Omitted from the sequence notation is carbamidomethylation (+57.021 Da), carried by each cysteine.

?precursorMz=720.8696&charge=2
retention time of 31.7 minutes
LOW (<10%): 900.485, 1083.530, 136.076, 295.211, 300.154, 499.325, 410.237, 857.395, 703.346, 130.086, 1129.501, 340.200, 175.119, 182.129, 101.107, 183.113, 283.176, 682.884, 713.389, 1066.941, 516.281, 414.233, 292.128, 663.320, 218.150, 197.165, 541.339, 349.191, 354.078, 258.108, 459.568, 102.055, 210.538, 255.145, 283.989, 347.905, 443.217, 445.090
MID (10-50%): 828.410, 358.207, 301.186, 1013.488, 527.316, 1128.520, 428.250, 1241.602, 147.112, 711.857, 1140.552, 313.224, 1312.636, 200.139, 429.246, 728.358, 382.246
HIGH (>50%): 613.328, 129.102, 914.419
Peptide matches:
* KALDVGEDPSAGPGK | 99%
Modifications: none
Chemical formula: C61H101N17O23
Calculated mass: 1439.7256 Da
Matched intensity: 85%
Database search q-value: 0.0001
Organism: Marchantia polymorpha
Precursor neutral mass: 1439.725 Da
Stretches of unproven order: P13-G14
Fragment matches: 101.11 is a_1 | 102.06 is imm E | 129.10 is y_1-H2O | 130.09 is y_1-NH3 | 147.11 is y_1 | 182.13 is b_2-H2O | 183.11 is b_2-NH3 | 200.14 is b_2 | 283.18 is y_3-H2O | 295.21 is b_3-H2O | 300.15 is int ALD | 301.19 is y_3 | 313.22 is b_3 | 340.20 is y_4-H2O | 358.21 is y_4 | 410.24 is b_4-H2O | 428.25 is b_4 | 429.25 is y_5 | 499.33 is a_5 | 516.28 is y_6 | 527.32 is b_5 | 613.33 is y_7 | 711.86 is precursor-H2O++ | 713.39 is b_7 | 728.36 is y_8 | 828.41 is b_8 | 857.40 is y_9 | 914.42 is y_10 | 1013.49 is y_11 | 1083.53 is b_11 | 1128.52 is y_12 | 1140.55 is b_12 | 1241.60 is y_13 | 1312.64 is y_14

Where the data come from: organism=Marchantia polymorpha. Sample details: run type: fraction series; material: thallus with rhizoids; pooled conditions: Tak-1, Tak-2, Mpfer-1, Mpmri-1; extract: strong cation exchange fractionation; fraction: SCX fraction 5. Cleavage enzyme: trypsin. Acquisition: HCD on Q Exactive Plus.